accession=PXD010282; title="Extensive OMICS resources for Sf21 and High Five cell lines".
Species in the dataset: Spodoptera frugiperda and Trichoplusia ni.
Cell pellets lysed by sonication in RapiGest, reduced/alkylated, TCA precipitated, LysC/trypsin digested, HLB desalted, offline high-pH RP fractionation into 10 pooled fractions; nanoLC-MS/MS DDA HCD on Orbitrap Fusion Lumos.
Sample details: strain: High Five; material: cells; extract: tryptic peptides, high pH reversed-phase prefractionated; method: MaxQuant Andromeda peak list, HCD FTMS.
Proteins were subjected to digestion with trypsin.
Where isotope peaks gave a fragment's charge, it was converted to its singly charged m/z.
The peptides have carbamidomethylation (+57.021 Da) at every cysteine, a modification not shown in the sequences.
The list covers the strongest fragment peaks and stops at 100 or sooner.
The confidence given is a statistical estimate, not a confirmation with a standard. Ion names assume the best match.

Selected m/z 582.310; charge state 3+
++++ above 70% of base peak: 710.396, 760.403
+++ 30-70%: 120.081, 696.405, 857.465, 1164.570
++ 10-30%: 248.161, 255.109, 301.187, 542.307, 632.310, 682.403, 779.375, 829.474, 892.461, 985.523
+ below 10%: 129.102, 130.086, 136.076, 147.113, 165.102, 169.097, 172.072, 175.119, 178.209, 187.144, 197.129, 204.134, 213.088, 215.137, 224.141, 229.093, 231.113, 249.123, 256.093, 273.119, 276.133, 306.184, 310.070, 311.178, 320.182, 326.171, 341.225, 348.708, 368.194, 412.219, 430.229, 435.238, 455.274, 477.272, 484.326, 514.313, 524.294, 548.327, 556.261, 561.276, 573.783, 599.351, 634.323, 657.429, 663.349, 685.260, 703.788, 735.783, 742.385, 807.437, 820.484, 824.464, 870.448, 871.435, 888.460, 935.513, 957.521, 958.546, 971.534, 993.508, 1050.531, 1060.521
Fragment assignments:
175.119	y1
435.238	y3
548.327	y4
663.349	y5
760.403	y6
888.460	y7
341.225	b3
455.274	b4
542.307	b5
320.182	b6²⁺
710.396	b7
857.465	b8
985.523	b9
484.326	y4-CH4SO
599.351	y5-CH4SO
696.405	y6-CH4SO
742.385	y6-H2O
824.464	y7-CH4SO
870.448	y7-H2O
871.435	y7-NH3
971.534	y8-CH4SO
524.294	b5-H2O
311.178	b6-H2O²⁺
514.313	a5
682.403	a7
829.474	a8
169.097	int(PA)
213.088	int(PD)
255.109	int(ANS-H2O)
273.119	int(ANS)
276.133	int(FQ)
326.171	int(PDI)
120.081	imm F
Likeliest peptide: RLANSPAFQPDIIM(ox)R (firm, 99%)
PTMs: oxidation on M14
Chemical formula: C76H125N23O22S
Calculated mass: 1743.9090 Da
Share of listed intensity explained: 68%
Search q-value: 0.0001
Protein: 26S proteasome non-ATPase regulatory subunit 5 (LOC113500662, A0A7E5WAV8)
Residues: 465-479
Species: Trichoplusia ni
Observed mass: 1743.908 Da
Stretches of unproven order: R1-A3, I13-M14